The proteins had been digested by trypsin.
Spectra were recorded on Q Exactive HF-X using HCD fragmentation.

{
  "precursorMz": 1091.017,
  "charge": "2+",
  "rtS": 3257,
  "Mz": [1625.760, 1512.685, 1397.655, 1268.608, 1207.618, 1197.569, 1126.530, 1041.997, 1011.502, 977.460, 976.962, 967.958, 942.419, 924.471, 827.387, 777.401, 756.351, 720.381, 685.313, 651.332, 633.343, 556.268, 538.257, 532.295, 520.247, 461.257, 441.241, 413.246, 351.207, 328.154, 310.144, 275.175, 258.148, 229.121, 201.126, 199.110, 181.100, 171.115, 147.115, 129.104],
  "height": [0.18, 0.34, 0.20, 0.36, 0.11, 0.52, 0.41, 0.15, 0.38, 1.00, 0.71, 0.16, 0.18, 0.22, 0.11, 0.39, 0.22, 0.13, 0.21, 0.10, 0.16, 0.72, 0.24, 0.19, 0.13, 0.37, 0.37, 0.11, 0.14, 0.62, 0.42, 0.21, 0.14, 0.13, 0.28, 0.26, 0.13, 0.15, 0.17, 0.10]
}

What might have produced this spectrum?
1) EVPTELDEAADSFGSTAWQK: near certain, 99%

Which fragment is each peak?
  147.115 y1
  275.175 y2
  461.257 y3
  532.295 y4
  633.343 y5
  720.381 y6
  777.401 y7
  924.471 y8
  1011.502 y9
  1126.530 y10
  1197.569 y11
  1268.608 y12
  1397.655 y13
  1512.685 y14
  1625.760 y15
  976.962 y18++
  229.121 b2
  556.268 b5
  129.104 y1-H2O
  258.148 y2-NH3
  967.958 y18-H2O++
  538.257 b5-H2O
  201.126 a2
  171.115 internal PT-CO
  181.100 internal PT-H2O
  199.110 internal PT
  310.144 internal PTE-H2O
  328.154 internal PTE
  441.241 internal PTEL
  685.313 internal PTELDE
  977.460 y18++ 13C

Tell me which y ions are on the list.
y1, y2, y3, y4, y5, y6, y7, y8, y9, y10, y11, y12, y13, y14, y15 and y18.

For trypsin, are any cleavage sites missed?
Zero missed sites.

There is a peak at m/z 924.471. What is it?
The peak at m/z 924.471 comes from y8, that is, the last 8 residues (FGSTAWQK), charge 1+.